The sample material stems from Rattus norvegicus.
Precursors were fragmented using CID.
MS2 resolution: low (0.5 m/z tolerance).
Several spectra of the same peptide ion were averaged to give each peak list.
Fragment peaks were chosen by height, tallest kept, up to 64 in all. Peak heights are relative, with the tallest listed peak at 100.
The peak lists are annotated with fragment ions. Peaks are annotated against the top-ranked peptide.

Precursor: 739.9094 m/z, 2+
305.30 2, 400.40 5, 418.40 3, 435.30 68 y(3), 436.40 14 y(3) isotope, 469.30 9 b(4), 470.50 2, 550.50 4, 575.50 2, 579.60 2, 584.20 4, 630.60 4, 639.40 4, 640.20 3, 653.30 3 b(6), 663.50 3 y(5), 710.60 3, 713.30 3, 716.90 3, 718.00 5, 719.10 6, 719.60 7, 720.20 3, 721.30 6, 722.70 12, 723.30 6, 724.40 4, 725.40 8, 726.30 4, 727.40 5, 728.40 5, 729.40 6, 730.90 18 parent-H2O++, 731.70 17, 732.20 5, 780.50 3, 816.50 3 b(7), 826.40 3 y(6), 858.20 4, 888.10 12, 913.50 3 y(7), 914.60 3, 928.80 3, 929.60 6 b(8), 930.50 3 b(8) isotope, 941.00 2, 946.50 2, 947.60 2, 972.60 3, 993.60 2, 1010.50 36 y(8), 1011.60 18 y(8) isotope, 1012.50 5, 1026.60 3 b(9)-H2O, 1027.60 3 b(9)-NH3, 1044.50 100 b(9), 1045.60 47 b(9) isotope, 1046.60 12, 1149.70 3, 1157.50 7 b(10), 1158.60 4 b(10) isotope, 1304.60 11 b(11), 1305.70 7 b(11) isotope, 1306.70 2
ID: ALQRPSYLDLFR
Confidence in the match: confident, 99%
Also possible: none
Modifications: none
Elemental formula: C68H107N19O18
Explained intensity: 65%
Backbone bonds with an ion: 8 of 11